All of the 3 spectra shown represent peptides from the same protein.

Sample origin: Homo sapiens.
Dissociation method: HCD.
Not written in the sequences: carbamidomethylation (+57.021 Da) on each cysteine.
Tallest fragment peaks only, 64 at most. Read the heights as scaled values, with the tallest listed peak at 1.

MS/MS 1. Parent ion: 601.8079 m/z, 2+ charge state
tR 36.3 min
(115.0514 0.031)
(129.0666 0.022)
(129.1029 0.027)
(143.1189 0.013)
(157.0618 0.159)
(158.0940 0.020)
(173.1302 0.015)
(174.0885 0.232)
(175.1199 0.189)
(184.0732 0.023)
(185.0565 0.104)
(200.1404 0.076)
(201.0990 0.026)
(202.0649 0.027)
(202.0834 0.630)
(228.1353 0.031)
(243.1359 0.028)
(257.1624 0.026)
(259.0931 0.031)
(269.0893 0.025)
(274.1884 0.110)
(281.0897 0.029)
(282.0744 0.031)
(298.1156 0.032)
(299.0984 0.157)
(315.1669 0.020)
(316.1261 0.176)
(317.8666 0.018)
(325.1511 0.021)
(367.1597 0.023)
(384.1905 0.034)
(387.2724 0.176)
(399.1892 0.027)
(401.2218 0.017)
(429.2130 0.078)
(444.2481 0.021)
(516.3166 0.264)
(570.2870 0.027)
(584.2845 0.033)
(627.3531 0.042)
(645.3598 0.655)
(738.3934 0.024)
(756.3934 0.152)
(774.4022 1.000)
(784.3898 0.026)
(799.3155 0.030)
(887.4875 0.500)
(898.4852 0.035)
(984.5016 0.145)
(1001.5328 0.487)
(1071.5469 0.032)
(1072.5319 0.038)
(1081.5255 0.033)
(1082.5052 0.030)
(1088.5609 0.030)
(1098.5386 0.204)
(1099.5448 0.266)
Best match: NSNLEEEIVR, probability 99%
Fragment ions: 175.12 y1; 274.19 y2; 387.27 y3; 516.32 y4; 645.36 y5; 774.40 y6; 887.49 y7; 444.25 y7++; 1001.53 y8; 1088.56 y9; 202.08 b2; 316.13 b3; 429.21 b4; 158.09 y1-NH3; 257.16 y2-NH3; 627.35 y5-H2O; 756.39 y6-H2O; 984.50 y8-NH3; 1071.55 y9-NH3; 184.07 b2-H2O; 185.06 b2-NH3; 298.12 b3-H2O; 299.10 b3-NH3; 799.32 b7-NH3; 174.09 a2; 200.14 int(NL-CO); 228.14 int(NL); 243.14 int(LE); 259.09 int(EE); 315.17 int(SNL)

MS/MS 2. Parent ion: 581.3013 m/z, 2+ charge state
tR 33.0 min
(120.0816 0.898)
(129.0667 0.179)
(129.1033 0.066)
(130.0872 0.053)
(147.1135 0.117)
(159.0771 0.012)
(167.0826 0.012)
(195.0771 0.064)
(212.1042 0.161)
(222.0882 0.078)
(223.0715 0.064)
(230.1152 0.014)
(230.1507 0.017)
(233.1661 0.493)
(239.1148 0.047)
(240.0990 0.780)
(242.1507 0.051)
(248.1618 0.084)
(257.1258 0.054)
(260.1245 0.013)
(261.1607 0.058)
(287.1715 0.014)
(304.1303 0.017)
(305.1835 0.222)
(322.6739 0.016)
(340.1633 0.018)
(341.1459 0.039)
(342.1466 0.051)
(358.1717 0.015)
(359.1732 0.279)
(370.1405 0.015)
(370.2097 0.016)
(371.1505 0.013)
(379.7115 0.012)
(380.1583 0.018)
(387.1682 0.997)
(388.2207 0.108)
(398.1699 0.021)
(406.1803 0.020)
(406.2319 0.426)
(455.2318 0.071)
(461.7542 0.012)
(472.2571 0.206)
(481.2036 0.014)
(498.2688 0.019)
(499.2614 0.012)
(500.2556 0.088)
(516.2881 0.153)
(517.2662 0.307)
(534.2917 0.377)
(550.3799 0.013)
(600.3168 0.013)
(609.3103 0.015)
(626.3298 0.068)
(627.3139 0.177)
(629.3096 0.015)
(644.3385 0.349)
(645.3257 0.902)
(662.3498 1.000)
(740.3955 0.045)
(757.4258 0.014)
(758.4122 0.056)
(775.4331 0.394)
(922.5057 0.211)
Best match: [-17.0265]-QQFIQQTGTK, probability 99%
Fragment ions: 147.11 y1; 248.16 y2; 305.18 y3; 406.23 y4; 534.29 y5; 662.35 y6; 775.43 y7; 388.22 y7++; 922.51 y8; 461.75 y8++; 240.10 b2; 387.17 b3; 500.26 b4; 129.10 y1-H2O; 130.09 y1-NH3; 230.15 y2-H2O; 287.17 y3-H2O; 517.27 y5-NH3; 644.34 y6-H2O; 645.33 y6-NH3; 322.67 y6-H2O++; 757.43 y7-H2O; 758.41 y7-NH3; 379.71 y7-NH3++; 222.09 b2-H2O; 223.07 b2-NH3; 370.14 b3-NH3; 212.10 a2; 359.17 a3; 472.26 a4; 159.08 int(TG); 230.12 int(QT); 233.17 int(FI-CO); 242.15 int(IQ); 257.13 int(QQ); 260.12 int(TGT); 261.16 int(FI); 340.16 int(QQT-H2O); 358.17 int(QQT); 370.21 int(IQQ); 120.08 immonium F

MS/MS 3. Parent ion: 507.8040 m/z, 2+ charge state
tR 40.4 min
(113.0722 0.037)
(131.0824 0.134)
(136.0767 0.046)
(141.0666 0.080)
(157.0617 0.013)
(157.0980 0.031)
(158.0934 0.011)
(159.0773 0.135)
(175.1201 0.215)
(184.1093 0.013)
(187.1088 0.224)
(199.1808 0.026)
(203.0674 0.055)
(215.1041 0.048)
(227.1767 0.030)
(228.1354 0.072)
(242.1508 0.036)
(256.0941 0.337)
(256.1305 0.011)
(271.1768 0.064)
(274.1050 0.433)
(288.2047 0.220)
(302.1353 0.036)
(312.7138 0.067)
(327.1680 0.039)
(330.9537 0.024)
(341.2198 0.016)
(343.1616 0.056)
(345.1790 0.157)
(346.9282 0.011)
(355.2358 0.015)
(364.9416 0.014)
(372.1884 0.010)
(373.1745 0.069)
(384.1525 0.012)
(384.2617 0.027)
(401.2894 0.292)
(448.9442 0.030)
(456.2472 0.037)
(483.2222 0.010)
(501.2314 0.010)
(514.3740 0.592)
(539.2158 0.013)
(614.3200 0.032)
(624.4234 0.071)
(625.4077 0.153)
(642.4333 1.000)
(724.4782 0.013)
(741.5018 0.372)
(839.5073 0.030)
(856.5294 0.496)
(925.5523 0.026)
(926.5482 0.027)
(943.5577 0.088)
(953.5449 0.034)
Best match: ASDVQLILR, probability 99%
Fragment ions: 175.12 y1; 288.20 y2; 401.29 y3; 514.37 y4; 642.43 y5; 741.50 y6; 856.53 y7; 943.56 y8; 159.08 b2; 274.11 b3; 373.17 b4; 501.23 b5; 614.32 b6; 158.09 y1-NH3; 271.18 y2-NH3; 384.26 y3-NH3; 625.41 y5-NH3; 724.48 y6-NH3; 839.51 y7-NH3; 925.55 y8-H2O; 141.07 b2-H2O; 256.09 b3-H2O; 483.22 b5-H2O; 131.08 a2; 345.18 a4; 187.11 int(DV-CO); 199.18 int(LI-CO); 203.07 int(SD); 215.10 int(DV); 227.18 int(LI); 228.14 int(VQ); 242.15 int(QL); 302.14 int(SDV); 341.22 int(VQL); 343.16 int(DVQ); 355.24 int(QLI); 456.25 int(DVQL); 926.55 y8-H2O iso1

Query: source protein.
Ras association domain-containing protein 8 (RASSF8, Q8NHQ8).

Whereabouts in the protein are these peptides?
ASDVQLILR (70-78), NSNLEEEIVR (199-208), QQFIQQTGTK (350-359).

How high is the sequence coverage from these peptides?
7% of the protein: 29 of 419 residues.